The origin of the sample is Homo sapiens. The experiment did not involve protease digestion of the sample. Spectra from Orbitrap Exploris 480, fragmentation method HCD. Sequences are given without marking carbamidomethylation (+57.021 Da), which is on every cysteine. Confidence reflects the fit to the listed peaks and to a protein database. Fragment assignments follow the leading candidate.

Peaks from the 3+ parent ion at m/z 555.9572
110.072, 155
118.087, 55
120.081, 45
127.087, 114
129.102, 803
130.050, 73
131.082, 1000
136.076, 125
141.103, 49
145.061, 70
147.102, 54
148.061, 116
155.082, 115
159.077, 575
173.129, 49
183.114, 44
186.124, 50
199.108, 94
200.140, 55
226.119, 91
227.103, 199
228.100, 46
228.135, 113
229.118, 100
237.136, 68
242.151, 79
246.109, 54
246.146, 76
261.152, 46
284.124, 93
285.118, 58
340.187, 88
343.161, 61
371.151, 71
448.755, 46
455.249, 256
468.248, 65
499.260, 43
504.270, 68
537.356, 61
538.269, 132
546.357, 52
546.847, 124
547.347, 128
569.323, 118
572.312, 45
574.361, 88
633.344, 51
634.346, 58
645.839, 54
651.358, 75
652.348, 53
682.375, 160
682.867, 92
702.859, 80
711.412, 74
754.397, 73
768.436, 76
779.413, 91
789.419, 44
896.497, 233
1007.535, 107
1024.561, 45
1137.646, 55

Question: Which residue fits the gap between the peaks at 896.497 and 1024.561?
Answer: With a residue mass of 128.059, glutamine (Q) matches the gap of 128.064.

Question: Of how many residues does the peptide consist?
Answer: It contains 17 residues.

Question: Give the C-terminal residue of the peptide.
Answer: V (valine).

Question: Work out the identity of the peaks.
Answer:
  118.087 y1 +V
  246.146 y2 +Q
  574.361 y5 +SKL
  711.412 y6 +H
  768.436 y7 +G
  896.497 y9 +GA
  448.755 y9(2+)
  1024.561 y10 +Q
  1137.646 y11 +L
  569.323 y11(2+)
  682.375 y13(2+) +PE
  754.397 y15(2+) +SG
  159.077 b2 +SA
  246.109 b3 +S
  228.135 y2-H2O
  229.118 y2-NH3
  1007.535 y10-NH3
  504.270 y10-NH3(2+)
  228.100 b3-H2O
  285.118 b4-H2O
  131.082 a2
  127.087 int. GP-CO
  145.061 int. SG
  155.082 int. GP
  199.108 int. PE-CO
  227.103 int. PE
  242.151 int. LQ
  284.124 int. GPE
  340.187 int. PEL
  468.248 int. PELQ
  110.072 Imm-H

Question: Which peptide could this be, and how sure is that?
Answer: SASGPELQGAGHSKLQV - 0.99

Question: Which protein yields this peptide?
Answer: Neuroblast differentiation-associated protein AHNAK (AHNAK, Q09666), residues 230 to 246.

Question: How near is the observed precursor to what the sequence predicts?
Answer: The computed m/z is 555.9567; the error is therefore +0.9 ppm.